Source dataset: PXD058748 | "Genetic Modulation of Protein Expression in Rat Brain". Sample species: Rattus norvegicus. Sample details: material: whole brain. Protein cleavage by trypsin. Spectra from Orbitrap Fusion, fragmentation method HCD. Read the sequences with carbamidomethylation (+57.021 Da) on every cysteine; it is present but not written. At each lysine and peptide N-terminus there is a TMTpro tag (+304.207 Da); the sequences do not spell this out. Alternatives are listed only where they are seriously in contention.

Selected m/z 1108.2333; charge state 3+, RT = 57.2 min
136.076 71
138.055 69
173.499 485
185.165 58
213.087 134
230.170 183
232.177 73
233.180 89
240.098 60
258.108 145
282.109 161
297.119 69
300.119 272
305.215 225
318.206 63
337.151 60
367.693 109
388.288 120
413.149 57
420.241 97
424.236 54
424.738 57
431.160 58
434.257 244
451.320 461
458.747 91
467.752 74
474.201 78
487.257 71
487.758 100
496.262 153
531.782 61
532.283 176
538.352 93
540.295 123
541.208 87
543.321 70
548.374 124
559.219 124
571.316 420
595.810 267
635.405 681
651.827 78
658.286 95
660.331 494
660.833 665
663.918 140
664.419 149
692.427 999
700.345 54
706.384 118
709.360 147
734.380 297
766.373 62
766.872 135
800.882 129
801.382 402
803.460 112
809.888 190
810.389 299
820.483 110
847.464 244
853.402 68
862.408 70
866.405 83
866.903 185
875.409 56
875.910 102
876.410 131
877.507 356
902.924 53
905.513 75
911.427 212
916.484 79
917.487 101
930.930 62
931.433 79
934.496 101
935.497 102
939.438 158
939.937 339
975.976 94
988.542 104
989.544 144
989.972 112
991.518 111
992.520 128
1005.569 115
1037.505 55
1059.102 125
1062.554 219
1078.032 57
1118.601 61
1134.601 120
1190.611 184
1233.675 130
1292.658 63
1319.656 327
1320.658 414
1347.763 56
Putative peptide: EHYLSGAQEPDSMAGVIVEQGQGPSK (99%)
Mods: only the fixed ones
Formula: C131[13C]14H230N34[15N]4O48S
Explained intensity: 73%
Protein: Plexin-A3 (Plxna3, D3ZPX4)
Position in protein: 140-165
Taxon: Rattus norvegicus
Observed mass: 3321.678 Da
Residues the ladder does not order: P10-D11, A14-G15, V16-I17
Peak labels: [(451.32, "y_1 +K"), (538.35, "y_2 +S"), (635.41, "y_3 +P"), (318.21, "y_3++"), (692.43, "y_4 +G"), (820.48, "y_5 +Q"), (877.51, "y_6 +G"), (1005.57, "y_7 +Q"), (1134.60, "y_8 +E"), (1233.68, "y_9 +V"), (434.26, "b_1 +E"), (571.32, "b_2 +H"), (734.38, "b_3 +Y"), (367.69, "b_3++"), (847.46, "b_4 +L"), (424.24, "b_4++"), (934.50, "b_5 +S"), (467.75, "b_5++"), (991.52, "b_6 +G"), (496.26, "b_6++"), (1062.55, "b_7 +A"), (531.78, "b_7++"), (1190.61, "b_8 +Q"), (595.81, "b_8++"), (1319.66, "b_9 +E"), (660.33, "b_9++"), (766.37, "b_11++ +PD"), (809.89, "b_12++ +S"), (875.41, "b_13++ +M"), (939.44, "b_15++ +AG"), (803.46, "y_5-NH3"), (988.54, "y_7-NH3"), (916.48, "b_5-H2O"), (458.75, "b_5-H2O++"), (487.26, "b_6-H2O++"), (700.35, "b_10-NH3++"), (800.88, "b_12-H2O++"), (801.38, "b_12-NH3++"), (866.41, "b_13-H2O++"), (930.93, "b_15-NH3++"), (543.32, "a_2"), (706.38, "a_3"), (213.09, "int(PD)"), (240.10, "int(QE-H2O)"), (258.11, "int(QE)"), (282.11, "int(PDS-H2O)"), (300.12, "int(PDS)"), (431.16, "int(PDSM)"), (559.22, "int(PDSMAG)"), (136.08, "Y immonium"), (305.22, "cleaved tag"), (424.74, "b_4++ isotope"), (660.83, "b_9++ isotope"), (810.39, "b_12++ isotope"), (875.91, "b_13++ isotope"), (876.41, "b_13++ 2nd isotope"), (931.43, "b_15-NH3++ isotope"), (935.50, "b_5 isotope"), (939.94, "b_15++ isotope"), (992.52, "b_6 isotope"), (1320.66, "b_9 isotope")]